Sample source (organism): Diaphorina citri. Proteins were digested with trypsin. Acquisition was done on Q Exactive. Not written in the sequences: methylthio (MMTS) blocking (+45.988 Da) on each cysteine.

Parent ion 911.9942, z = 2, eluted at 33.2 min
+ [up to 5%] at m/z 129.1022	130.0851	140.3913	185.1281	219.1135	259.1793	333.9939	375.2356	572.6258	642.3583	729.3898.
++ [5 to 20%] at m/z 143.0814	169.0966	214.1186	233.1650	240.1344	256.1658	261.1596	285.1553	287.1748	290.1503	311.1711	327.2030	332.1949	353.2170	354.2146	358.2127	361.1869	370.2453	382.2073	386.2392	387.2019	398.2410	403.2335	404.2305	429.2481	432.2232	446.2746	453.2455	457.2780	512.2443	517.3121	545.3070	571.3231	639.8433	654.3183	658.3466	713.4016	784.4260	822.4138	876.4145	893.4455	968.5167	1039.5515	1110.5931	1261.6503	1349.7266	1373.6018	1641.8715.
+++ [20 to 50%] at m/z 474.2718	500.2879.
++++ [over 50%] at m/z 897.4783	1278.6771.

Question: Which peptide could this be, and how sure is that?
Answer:
1. FLAAAAPAAAAPAASNAPAAK (confidence 0.99)

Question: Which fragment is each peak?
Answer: {"129.1022": "y1-H2O", "130.0851": "y1-NH3", "143.0814": "internal-AA", "169.0966": "internal-AP", "185.1281": "internal-LA", "214.1186": "internal-AAA", "233.1650": "a2", "240.1344": "internal-AAP", "256.1658": "internal-LAA", "261.1596": "b2", "285.1553": "internal-AAAA", "311.1711": "internal-AAAP", "327.2030": "internal-LAAA", "332.1949": "b3", "375.2356": "a4", "382.2073": "internal-PAAAA", "386.2392": "y4", "403.2335": "b4", "446.2746": "a5", "457.2780": "y5", "474.2718": "b5", "512.2443": "internal-PAASNA", "517.3121": "a6", "545.3070": "b6", "571.3231": "y6", "639.8433": "y15²⁺", "642.3583": "b7", "658.3466": "y7", "713.4016": "b8", "729.3898": "y8", "784.4260": "b9", "897.4783": "y10", "968.5167": "y11", "1039.5515": "y12", "1110.5931": "y13", "1261.6503": "y15-NH3", "1278.6771": "y15", "1349.7266": "y16"}

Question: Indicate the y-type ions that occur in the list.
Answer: y4, y5, y6, y7, y8, y10, y11, y12, y13, y15 and y16.

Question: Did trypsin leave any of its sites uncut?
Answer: None present.

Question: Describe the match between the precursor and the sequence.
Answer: Using the theoretical m/z of 911.9941, one obtains an error of +0.1 ppm.